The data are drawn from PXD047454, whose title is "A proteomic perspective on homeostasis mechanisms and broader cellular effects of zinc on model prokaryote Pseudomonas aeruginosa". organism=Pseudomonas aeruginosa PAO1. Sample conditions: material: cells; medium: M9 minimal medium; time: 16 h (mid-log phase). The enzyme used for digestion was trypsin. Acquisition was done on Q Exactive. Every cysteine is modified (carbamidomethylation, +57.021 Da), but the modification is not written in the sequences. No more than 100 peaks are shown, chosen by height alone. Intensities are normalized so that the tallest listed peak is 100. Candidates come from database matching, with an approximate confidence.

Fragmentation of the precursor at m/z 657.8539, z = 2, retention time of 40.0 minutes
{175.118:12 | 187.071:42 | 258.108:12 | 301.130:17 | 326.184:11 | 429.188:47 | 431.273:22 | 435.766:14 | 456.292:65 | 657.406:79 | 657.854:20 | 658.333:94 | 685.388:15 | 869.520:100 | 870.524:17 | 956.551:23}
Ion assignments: 175.118 is y1, 187.071 is b2, 258.108 is b3, 431.273 is y3, 657.854 is parent++, 869.520 is y7, 870.524 is y7 iso1, 956.551 is y8
Best candidate: GEATSPLIDKQR, high
Molecular formula: C55H95N17O20 | Calculated monoisotopic mass: 1313.6939 Da | Matched intensity: 42% | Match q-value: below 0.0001 | Protein's organism: Pseudomonas aeruginosa | Precursor neutral mass: 1313.693 Da | Order not shown by the fragments: G1-E2, P6-D9, K10-Q11